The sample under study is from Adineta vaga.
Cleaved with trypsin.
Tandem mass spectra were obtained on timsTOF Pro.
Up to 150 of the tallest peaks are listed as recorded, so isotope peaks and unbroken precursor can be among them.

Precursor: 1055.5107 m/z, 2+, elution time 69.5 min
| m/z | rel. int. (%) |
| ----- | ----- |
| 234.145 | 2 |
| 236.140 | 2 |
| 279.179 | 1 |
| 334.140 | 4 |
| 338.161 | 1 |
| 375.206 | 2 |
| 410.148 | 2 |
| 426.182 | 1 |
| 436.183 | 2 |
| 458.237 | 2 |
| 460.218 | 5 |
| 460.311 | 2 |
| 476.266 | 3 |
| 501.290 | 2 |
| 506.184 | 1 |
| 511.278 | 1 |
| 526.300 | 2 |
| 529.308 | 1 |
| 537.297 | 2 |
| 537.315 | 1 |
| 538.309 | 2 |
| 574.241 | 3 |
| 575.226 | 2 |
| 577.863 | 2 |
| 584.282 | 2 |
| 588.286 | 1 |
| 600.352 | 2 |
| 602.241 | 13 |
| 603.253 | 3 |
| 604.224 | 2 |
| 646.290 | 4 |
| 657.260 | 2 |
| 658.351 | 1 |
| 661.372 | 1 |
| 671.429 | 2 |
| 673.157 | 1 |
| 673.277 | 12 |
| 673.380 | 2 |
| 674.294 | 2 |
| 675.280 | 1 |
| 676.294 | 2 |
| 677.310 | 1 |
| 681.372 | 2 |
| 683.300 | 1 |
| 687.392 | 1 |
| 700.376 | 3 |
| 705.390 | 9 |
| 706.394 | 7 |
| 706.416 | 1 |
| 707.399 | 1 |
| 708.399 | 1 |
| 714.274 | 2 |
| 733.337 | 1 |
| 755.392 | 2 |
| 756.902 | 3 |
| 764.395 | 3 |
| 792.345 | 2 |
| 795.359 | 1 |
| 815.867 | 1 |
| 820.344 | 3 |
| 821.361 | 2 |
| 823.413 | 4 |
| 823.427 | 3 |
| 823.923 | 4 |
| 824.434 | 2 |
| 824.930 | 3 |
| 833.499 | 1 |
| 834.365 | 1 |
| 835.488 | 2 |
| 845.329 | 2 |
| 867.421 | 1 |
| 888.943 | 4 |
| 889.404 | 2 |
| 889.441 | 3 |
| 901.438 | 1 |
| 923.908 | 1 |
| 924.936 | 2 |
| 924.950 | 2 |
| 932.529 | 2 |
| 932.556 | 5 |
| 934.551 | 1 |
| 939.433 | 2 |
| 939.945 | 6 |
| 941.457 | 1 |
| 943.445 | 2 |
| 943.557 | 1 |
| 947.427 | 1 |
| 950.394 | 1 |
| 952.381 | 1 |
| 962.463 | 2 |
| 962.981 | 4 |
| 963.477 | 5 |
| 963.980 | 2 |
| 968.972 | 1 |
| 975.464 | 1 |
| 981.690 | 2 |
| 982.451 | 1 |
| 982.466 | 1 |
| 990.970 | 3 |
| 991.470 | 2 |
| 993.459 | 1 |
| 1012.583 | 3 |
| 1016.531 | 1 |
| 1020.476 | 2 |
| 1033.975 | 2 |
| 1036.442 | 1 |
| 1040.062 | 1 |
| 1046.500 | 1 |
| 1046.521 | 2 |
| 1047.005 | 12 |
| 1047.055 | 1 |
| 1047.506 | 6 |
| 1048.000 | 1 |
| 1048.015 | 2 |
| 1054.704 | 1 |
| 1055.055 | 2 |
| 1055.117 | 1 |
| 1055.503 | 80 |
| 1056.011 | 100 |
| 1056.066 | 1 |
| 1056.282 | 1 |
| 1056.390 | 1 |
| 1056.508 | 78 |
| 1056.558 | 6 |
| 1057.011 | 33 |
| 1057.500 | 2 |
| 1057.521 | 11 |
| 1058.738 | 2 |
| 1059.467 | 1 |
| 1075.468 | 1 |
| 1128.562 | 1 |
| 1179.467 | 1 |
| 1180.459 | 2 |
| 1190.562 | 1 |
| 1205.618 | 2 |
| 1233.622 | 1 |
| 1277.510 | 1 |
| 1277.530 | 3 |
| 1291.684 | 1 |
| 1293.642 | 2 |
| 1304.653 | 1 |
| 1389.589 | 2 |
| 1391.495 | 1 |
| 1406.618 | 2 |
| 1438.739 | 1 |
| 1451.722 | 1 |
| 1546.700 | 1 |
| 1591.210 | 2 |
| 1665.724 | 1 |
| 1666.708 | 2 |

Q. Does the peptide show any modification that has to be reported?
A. None to report.

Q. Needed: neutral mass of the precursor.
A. Evaluating 2 × (m/z − 1.00728) gives 2109.007 Da.

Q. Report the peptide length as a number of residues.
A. Residue count: 19.

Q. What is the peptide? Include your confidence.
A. ADFMHAFENDVKPAFGVSK
Confidence: confident
Other possibilities: none in contention

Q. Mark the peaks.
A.
234.145,y2
537.297,y5
705.390,y7
833.499,y8
932.556,y9
823.427,y15 2+
888.943,y16 2+
962.463,y17 2+
334.140,b3
602.241,b5
673.277,b6
820.344,b7
1277.530,b11
889.404,b16 2+
982.451,b18 2+
687.392,y7-H2O
574.241,a5
792.345,a7
1046.500,prec-H2O 2+
1047.005,prec-NH3 2+
1055.503,prec 2+
375.206,internal-AFGV
706.394,y7 isotope
707.399,y7 2nd isotope
708.399,y7 3rd isotope
823.923,y15 2+ isotope
889.441,y16 2+ isotope
1047.506,prec-NH3 2+ isotope
1048.000,prec-NH3 2+ 2nd isotope
1048.015,prec-NH3 2+ 2nd isotope
1056.011,prec 2+ isotope

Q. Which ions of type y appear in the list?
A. y2, y5, y7, y8, y9, y15, y16 and y17.

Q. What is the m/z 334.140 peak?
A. The ion observed at m/z 334.140 is b3. It represents the first 3 residues (ADF), charge 1+.

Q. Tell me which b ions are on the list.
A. b3, b5, b6, b7, b11, b16 and b18.